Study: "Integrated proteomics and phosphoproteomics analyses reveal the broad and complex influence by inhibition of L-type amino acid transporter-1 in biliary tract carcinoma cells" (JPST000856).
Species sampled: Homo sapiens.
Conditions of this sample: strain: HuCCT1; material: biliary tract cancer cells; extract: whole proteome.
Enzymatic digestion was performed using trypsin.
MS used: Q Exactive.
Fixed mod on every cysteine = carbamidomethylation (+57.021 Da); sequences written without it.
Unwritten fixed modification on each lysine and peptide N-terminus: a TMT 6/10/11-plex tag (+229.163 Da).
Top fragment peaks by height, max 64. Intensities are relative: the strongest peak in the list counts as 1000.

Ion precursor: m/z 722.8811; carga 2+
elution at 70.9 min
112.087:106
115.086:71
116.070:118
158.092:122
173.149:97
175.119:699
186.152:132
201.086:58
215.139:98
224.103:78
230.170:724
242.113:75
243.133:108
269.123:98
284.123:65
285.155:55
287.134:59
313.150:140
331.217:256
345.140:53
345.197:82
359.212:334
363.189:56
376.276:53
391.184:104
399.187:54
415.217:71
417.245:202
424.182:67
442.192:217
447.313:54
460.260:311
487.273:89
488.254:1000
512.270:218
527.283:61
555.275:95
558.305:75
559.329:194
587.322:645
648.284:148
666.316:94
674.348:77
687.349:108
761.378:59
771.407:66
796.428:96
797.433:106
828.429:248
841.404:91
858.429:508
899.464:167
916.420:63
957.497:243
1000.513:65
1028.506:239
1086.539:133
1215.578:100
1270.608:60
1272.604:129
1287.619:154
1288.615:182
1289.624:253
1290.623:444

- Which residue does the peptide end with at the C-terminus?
  Arginine, symbol R.

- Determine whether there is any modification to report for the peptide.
  Yes, the peptide is modified: deamidation on Q2.

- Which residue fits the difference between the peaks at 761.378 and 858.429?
  The spacing of 97.051 matches proline (P), whose residue mass is 97.053.

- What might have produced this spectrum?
  EQ[Deamidated]VPSGAELER
Chance of being right: 99%

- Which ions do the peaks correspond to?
  175.119 is y(1) +R, 417.245 is y(3) +LE, 674.348 is y(6) +GAE, 761.378 is y(7) +S, 858.429 is y(8) +P, 957.497 is y(9) +V, 1086.539 is y(10) +Q[Deamidated], 359.212 is b(1) +E, 488.254 is b(2) +Q[Deamidated], 587.322 is b(3) +V, 771.407 is b(5) +PS, 828.429 is b(6) +G, 899.464 is b(7) +A, 1028.506 is b(8) +E, 158.092 is y(1)-NH3, 287.134 is y(2)-NH3, 841.404 is y(8)-NH3, 331.217 is a(1), 460.260 is a(2), 559.329 is a(3), 1000.513 is a(8), 201.086 is internal-AE, 215.139 is internal-EL-CO, 224.103 is internal-PSG-H2O, 242.113 is internal-PSG, 243.133 is internal-EL, 313.150 is internal-PSGA, 345.140 is internal-SGAE, 442.192 is internal-PSGAE, 555.275 is internal-PSGAEL, 112.087 is immonium R-NH3, 230.170 is tag ion